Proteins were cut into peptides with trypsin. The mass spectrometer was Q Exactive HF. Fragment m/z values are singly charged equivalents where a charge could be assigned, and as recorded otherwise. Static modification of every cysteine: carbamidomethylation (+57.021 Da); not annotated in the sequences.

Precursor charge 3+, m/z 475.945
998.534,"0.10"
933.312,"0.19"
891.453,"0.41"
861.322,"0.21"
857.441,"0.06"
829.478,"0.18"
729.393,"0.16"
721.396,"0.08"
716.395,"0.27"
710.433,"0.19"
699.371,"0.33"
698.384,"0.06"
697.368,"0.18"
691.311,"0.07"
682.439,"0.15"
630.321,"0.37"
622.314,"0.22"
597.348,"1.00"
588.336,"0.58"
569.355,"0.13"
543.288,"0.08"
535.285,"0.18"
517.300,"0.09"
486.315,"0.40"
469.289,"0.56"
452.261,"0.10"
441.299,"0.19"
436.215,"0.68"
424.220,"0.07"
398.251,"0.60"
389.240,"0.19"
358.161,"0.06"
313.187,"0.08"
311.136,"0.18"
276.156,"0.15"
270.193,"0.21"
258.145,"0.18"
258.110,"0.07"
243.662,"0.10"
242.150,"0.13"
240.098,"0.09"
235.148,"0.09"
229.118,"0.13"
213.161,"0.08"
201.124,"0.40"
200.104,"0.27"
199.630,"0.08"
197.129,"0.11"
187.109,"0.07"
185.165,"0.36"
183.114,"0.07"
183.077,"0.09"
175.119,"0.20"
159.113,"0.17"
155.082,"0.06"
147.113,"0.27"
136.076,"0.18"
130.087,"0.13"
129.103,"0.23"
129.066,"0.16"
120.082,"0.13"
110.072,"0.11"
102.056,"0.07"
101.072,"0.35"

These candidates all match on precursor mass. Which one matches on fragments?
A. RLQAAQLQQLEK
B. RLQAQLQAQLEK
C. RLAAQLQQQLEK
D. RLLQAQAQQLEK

The answer is B, RLQAQLQAQLEK. In terms of matched b and y ions, the counts are 9 for A, 14 for B, 5 for C and 7 for D.

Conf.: firm, 99%
Matched peaks: 147.113 = y1 +K; 276.156 = y2 +E; 389.240 = y3 +L; 517.300 = y4 +Q; 588.336 = y5 +A; 716.395 = y6 +Q; 829.478 = y7 +L; 270.193 = b2 +RL; 398.251 = b3 +Q; 199.630 = b3 2+; 469.289 = b4 +A; 235.148 = b4 2+; 597.348 = b5 +Q; 710.433 = b6 +L; 129.103 = y1-H2O; 130.087 = y1-NH3; 258.145 = y2-H2O; 698.384 = y6-H2O; 699.371 = y6-NH3; 452.261 = b4-NH3; 569.355 = a5; 682.439 = a6; 200.104 = int(QA); 242.150 = int(LQ); 313.187 = int(LQA); 101.072 = Q immonium; 102.056 = E immonium